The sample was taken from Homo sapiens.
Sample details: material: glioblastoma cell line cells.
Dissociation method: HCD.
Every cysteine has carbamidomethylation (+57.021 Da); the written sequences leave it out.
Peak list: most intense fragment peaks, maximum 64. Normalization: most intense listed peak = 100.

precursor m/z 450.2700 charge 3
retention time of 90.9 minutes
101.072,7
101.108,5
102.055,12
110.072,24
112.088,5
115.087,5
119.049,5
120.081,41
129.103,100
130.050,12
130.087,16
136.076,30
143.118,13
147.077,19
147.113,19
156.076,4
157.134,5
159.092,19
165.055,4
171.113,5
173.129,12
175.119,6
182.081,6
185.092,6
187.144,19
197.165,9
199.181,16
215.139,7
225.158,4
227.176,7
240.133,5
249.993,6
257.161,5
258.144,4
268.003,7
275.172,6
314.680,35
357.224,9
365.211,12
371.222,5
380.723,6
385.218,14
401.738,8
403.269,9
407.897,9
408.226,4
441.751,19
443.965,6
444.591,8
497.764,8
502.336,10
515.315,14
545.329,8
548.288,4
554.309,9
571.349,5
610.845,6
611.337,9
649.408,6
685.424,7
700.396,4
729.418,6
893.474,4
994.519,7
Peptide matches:
1) KLITDEFVKQK | 90%
Mass error: +8.9 ppm | Intensity explained: 41% | Cleavages seen: 10 of 10 | Neutral mass: 1347.788 Da
Assignments: 101.072 (Imm-Q) | 101.108 (a1) | 102.055 (Imm-E) | 120.081 (Imm-F) | 129.103 (y1-H2O) | 130.087 (y1-NH3) | 147.113 (y1) | 225.158 (b2-NH3) | 257.161 (y2-H2O) | 258.144 (y2-NH3) | 275.172 (y2) | 380.723 (y6-H2O++) | 403.269 (y3) | 444.591 (precursor-NH3+++) | 497.764 (y8++) | 502.336 (y4) | 554.309 (y9++) | 571.349 (b5) | 610.845 (y10++) | 649.408 (y5) | 700.396 (b6) | 893.474 (y7) | 994.519 (y8)